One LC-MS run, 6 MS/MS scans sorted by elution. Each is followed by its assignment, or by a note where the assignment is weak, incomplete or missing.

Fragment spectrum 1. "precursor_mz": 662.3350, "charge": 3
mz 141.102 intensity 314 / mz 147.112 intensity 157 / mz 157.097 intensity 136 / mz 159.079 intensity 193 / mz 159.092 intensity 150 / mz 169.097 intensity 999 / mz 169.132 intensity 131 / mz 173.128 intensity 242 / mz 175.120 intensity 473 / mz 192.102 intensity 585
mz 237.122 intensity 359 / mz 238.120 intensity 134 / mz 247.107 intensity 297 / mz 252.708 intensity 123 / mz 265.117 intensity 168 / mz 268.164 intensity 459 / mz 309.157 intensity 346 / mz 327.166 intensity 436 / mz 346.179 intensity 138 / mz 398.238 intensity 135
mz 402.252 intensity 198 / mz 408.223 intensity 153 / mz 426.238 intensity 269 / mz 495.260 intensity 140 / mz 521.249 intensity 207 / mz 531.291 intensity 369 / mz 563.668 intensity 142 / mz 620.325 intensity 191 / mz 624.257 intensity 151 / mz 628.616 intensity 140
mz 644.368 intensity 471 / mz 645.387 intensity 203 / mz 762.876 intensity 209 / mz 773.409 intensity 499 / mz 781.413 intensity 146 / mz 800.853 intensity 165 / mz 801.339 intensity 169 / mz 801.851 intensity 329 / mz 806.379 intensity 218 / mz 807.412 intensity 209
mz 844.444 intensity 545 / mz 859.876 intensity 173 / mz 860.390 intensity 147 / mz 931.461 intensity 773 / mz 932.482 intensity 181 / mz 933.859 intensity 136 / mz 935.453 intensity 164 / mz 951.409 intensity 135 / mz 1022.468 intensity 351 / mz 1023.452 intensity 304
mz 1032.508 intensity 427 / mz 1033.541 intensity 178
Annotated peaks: 175.12 = y1 | 402.25 = y3 | 531.29 = y4 | 644.37 = y5 | 773.41 = y6 | 844.44 = y7 | 159.08 = b2 | 327.17 = b4 | 426.24 = b5 | 238.12 = b3-H2O | 309.16 = b4-H2O | 408.22 = b5-H2O | 807.41 = b10-H2O | 935.45 = b11-H2O
Top candidate: SAPAVPSGTGQTSAELEVQR 90%
Explained intensity: 32% | Bonds covered: 9 of 19 | Protein: Spondin-2 (SPON2, Q9BUD6) | Position in protein: 125-144 | Species: Homo sapiens | Order not shown by the fragments: S1-A2, P3-A4, P6-S13, V18-Q19

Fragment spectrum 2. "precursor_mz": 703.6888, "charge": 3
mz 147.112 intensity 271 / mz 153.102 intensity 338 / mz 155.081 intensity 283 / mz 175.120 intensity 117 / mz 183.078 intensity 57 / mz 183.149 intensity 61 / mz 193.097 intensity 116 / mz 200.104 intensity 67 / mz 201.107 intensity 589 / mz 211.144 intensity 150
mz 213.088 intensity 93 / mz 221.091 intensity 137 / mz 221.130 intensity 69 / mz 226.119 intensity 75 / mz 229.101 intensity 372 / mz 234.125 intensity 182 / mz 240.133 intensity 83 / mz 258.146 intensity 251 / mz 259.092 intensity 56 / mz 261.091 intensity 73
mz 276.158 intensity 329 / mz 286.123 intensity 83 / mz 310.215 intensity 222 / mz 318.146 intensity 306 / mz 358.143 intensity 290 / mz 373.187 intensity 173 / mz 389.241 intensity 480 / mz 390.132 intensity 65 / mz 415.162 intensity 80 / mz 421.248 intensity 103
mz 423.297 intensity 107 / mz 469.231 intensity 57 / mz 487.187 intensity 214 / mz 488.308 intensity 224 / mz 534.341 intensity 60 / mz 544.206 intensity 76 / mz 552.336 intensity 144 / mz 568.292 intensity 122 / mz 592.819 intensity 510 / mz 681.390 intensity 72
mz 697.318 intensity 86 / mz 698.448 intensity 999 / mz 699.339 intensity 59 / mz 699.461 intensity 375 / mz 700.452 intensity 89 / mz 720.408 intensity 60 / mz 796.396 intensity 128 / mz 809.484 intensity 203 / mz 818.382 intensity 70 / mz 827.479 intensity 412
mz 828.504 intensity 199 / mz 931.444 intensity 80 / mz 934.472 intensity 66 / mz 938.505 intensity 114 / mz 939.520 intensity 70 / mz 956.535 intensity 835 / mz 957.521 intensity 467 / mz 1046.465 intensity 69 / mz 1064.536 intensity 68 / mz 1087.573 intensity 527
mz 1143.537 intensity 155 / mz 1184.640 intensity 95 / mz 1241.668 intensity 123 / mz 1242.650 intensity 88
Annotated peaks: 175.12 = y1 | 534.34 = y4 | 720.41 = y6 | 1064.54 = y9 | 200.10 = b2 | 183.08 = b2-NH3
Top candidate: AQSQPQLYQTDQGEVFLR as its M+1 isotope 40%; alternatively anything else 60%

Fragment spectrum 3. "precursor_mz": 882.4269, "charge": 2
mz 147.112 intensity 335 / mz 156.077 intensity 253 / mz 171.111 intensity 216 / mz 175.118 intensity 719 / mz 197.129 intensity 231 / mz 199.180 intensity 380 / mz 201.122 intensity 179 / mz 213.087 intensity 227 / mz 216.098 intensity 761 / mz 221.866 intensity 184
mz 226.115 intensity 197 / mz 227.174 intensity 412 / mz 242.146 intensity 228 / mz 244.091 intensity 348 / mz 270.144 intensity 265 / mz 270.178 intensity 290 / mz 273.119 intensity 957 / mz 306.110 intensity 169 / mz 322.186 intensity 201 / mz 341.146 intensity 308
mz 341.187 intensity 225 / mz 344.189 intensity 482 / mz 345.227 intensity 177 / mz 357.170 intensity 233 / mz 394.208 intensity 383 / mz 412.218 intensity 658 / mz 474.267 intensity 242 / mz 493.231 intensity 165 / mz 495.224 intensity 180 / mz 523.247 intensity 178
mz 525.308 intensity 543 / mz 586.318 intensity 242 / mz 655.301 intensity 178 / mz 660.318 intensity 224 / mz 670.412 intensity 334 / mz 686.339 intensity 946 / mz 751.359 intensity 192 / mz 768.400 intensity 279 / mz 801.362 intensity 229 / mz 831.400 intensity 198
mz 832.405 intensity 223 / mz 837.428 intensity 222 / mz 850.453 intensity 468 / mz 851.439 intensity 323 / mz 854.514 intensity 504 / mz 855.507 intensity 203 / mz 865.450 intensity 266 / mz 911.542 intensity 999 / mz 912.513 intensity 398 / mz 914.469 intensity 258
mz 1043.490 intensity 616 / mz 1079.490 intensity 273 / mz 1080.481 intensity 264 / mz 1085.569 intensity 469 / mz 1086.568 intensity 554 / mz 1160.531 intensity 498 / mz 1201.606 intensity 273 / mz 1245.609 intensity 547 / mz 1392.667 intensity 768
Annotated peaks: 175.12 = y1 | 670.41 = y6 | 854.51 = y8 | 911.54 = y9 | 1085.57 = y10 | 1245.61 = y11 | 1392.67 = y12 | 216.10 = b2 | 273.12 = b3 | 1086.57 = y10 13C
Top candidate: SQGVFC(cam)C(pam)GPSPLTAIR 90%
Explained intensity: 31% | Bonds covered: 9 of 15 | Protein: Protein-glutamine gamma-glutamyltransferase 4 (TGM4, P49221) | Position in protein: 357-372 | Species: Homo sapiens | Order not shown by the fragments: S1-Q2, P9-S10, P11-I15

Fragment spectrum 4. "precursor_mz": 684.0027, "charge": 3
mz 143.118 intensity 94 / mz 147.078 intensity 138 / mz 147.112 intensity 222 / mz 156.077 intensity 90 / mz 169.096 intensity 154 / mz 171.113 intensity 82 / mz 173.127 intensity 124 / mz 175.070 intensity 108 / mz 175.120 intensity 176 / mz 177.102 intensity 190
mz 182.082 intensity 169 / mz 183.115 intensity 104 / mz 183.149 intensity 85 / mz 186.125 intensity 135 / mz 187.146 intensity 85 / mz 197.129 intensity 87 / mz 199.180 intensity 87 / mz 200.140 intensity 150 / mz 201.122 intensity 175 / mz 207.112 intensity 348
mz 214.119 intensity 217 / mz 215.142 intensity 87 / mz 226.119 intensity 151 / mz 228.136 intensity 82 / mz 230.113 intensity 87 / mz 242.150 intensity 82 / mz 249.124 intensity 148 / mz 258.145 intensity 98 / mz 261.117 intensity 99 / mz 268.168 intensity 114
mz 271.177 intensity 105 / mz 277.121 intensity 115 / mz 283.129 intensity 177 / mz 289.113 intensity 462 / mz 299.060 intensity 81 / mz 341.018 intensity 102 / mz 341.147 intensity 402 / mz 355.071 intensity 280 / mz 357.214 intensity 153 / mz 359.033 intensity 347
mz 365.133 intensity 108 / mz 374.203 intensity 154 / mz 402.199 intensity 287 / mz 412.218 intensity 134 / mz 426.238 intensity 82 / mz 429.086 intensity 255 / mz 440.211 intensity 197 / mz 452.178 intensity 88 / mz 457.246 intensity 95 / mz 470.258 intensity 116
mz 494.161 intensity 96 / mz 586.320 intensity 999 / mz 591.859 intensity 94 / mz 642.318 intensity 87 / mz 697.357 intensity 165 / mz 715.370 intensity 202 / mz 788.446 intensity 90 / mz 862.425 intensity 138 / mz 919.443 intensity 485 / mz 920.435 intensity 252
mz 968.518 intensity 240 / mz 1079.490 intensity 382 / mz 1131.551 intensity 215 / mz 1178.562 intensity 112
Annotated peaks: 147.11 = y1 | 586.32 = y5 | 715.37 = y6 | 862.43 = y7 | 919.44 = y8 | 1079.49 = y9 | 1178.56 = y10 | 175.07 = b2 | 289.11 = b3 | 402.20 = b4 | 1131.55 = b11 | 357.21 = y3-NH3 | 697.36 = y6-H2O | 642.32 = b7-NH3 | 147.08 = a2 | 261.12 = a3 | 374.20 = a4 | 258.15 = int LGS | 341.15 = int PDQ | 440.21 = int PDQV
Top candidate: SSNILGSVNVC(cam)GFEPDQVK 99%
Explained intensity: 45% | Bonds covered: 10 of 18 | Protein: Outer dense fiber protein 1 (ODF1, Q14990) | Position in protein: 122-140 | Species: Homo sapiens | Order not shown by the fragments: L5-N9, P15-V18

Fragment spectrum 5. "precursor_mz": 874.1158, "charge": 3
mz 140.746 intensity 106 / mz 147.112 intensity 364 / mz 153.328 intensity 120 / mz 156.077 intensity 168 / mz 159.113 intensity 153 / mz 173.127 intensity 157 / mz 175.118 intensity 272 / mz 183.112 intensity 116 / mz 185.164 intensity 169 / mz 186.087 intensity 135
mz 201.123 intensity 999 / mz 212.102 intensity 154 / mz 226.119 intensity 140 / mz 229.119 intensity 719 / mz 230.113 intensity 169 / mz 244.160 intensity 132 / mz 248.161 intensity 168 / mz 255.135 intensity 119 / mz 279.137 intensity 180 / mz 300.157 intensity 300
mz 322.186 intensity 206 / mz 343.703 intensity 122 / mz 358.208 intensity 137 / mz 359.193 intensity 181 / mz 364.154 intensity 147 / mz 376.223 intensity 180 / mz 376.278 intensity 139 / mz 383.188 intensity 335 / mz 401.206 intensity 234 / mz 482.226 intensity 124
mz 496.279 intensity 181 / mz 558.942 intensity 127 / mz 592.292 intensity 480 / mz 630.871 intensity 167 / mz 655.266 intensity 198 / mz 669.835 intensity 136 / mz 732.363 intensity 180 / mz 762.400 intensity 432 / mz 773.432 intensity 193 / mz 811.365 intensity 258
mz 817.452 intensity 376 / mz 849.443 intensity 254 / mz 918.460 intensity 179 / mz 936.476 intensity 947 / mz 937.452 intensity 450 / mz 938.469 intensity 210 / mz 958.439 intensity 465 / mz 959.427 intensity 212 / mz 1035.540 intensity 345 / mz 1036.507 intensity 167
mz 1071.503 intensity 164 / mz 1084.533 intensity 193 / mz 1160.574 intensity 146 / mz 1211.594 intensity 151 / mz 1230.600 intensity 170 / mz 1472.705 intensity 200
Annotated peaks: 147.11 = y1 | 248.16 = y2 | 376.22 = y3 | 592.29 = y5 | 762.40 = y7 | 849.44 = y8 | 936.48 = y9 | 1035.54 = y10 | 1160.57 = y21^2+ | 229.12 = b2 | 300.16 = b3 | 401.21 = b4 | 817.45 = b7 | 358.21 = y3-H2O | 359.19 = y3-NH3 | 918.46 = y9-H2O | 383.19 = b4-H2O | 496.28 = b5-H2O | 1211.59 = b11-NH3 | 669.84 = b12-H2O^2+ | 201.12 = a2 | 186.09 = int GQ | 212.10 = int QT-H2O | 226.12 = int PQ | 230.11 = int QT | 655.27 = int PQEGQD
Top candidate: DLATLFRPQEGQDLVSSGISEQTK as its M+1 isotope 80%; alternatively DLATLFRPQEGQ(deam)DLVSSGISEQTK 10%; alternatively DLATLFRPQ(deam)EGQDLVSSGISEQTK 5%
The 1 Da shift has two readings: isotope or deamidation.
Protein: Uncharacterized protein SPEM3 (SPEM3, A0A1B0GUW6) | Position in protein: 475-498 | Species: Homo sapiens

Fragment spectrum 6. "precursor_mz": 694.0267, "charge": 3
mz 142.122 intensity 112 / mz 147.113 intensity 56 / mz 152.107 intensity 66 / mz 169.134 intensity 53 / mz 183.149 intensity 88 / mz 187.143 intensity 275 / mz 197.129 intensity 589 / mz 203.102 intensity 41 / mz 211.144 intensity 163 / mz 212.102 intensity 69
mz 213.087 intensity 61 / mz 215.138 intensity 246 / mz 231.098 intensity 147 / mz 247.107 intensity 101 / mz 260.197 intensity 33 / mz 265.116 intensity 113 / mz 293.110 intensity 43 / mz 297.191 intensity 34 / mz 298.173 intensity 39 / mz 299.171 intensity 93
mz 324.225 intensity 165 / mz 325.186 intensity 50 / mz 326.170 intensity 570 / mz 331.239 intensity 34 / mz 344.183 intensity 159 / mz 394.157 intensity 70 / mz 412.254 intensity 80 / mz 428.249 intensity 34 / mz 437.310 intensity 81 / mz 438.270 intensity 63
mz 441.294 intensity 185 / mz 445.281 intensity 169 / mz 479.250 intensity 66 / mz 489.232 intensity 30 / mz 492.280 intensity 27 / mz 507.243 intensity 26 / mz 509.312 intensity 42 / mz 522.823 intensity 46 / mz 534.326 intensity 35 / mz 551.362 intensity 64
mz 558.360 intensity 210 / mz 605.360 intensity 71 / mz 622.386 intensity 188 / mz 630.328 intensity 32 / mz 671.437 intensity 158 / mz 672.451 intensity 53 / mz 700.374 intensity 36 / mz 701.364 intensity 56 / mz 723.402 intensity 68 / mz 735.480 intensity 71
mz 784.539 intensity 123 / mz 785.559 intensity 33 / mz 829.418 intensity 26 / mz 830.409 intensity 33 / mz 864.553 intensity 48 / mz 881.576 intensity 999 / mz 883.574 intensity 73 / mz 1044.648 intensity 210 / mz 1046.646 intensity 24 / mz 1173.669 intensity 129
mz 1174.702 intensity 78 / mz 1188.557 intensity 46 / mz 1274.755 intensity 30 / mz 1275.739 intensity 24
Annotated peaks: 700.37 = y7 | 829.42 = y8 | 212.10 = b3 | 325.19 = b4 | 438.27 = b5 | 723.40 = b8 | 297.19 = a4
Top candidate: PGGLLLGDVAPNFEANT(-h2o)TVGR 10%; alternatively PGGLLLGDVAPNFEANTT(-h2o)VGR 10%; alternatively PGGLLLGDVAPNFE(-h2o)ANTTVGR 10%; alternatively anything else 70%
Positional isomers that this scan does not fully resolve.

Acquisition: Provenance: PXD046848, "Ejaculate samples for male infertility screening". The sample derives from Homo sapiens. The study compares the proteome of whole ejaculate with the proteomes of seminal plasma and spermatozoa separated from the same ejaculate. The aim is to judge whether ejaculate can serve as a simple specimen for protein markers of male fertility. Semen came from three healthy normozoospermic fertile donors; each fraction was measured by label-free shotgun proteomics with technical replicate injections. Conditions of this sample: material: spermatozoa; clinical group: healthy normozoospermic fertile. Cleaved with trypsin. Instrument used: Q Exactive HF.